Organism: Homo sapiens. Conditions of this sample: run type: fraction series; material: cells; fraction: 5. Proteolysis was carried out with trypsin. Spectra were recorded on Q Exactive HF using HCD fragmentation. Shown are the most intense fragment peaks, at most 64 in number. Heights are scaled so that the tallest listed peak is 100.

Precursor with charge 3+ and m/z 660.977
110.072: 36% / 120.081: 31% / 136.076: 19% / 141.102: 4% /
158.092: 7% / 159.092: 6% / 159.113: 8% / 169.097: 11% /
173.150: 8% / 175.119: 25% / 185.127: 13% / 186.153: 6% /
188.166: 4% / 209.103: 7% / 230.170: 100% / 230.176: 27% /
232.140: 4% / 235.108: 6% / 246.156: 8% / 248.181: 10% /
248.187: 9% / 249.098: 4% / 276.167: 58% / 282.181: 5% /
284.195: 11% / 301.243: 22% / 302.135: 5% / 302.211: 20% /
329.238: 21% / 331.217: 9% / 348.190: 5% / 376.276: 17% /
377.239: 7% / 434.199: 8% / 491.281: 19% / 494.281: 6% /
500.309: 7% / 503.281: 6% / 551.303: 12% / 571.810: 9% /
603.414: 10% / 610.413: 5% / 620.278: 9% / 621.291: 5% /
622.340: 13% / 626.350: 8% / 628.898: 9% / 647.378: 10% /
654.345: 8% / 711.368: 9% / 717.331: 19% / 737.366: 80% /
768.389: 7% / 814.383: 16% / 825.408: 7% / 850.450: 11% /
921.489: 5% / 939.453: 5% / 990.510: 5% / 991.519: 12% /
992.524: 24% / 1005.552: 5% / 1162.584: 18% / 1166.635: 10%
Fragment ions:
m/z 175.119: y1
m/z 434.199: y4
m/z 620.278: y5
m/z 717.331: y6
m/z 814.383: y7
m/z 377.239: b1
m/z 491.281: b2
m/z 654.345: b3
m/z 711.368: b4
m/z 768.389: b5
m/z 825.408: b6
m/z 939.453: b7
m/z 158.092: y1-17
m/z 626.350: a3
m/z 120.081: imm. F
m/z 136.076: imm. Y
m/z 159.092: imm. W
m/z 230.170: whole tag
Rank 1: [TMT6plex]-FNYGGGNNNPPWGSDR - almost certain
PTMs: a TMT 6/10/11-plex tag on the N-terminus; Formula: C84[13C]4H122N25[15N]O27; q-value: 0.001; Protein: Chromodomain-helicase-DNA-binding protein 2 (CHD2, O14647); Taxon: Homo sapiens; Order not fixed by the main ion series: G13-D15